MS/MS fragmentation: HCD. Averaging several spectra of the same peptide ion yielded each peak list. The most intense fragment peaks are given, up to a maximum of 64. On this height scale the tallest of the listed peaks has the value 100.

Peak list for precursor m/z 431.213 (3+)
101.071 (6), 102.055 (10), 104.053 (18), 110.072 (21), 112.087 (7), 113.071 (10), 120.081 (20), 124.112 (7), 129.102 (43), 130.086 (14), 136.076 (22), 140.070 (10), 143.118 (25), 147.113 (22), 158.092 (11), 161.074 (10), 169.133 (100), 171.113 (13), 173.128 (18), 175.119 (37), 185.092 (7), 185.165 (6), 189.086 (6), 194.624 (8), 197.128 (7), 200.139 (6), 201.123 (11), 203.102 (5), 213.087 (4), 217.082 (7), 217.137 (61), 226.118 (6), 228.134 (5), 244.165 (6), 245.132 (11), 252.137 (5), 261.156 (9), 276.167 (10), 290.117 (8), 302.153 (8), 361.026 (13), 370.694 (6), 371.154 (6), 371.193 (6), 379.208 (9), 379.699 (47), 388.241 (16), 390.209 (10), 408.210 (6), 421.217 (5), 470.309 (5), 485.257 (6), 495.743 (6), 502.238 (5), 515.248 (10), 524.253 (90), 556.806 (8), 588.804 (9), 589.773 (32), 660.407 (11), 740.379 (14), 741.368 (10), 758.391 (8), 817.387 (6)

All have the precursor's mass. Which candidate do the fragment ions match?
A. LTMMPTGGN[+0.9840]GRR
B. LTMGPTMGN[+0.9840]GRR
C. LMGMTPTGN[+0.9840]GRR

Candidate C: LMGMTPTGN[+0.9840]GRR. Number of matched b and y ions: 6 for A, 5 for B and 11 for C.

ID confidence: 0.99
Fragment annotation:
mz,ion
104.053,imm M
112.087,imm R-17
158.092,y1-17
175.119,y1
194.624,y3(2+)
217.137,a2
245.132,b2
252.137,y4(2+)
290.117,internal GMT
302.153,b3
370.694,y7-18(2+)
371.154,internal PTGN[+0.9840]
379.699,y7(2+)
388.241,y3
421.217,y8-18(2+)
485.257,y4-18
495.743,y9(2+)
515.248,y10-18(2+)
524.253,y10(2+)
589.773,y11(2+)
740.379,y7-18
741.368,y7-17
758.391,y7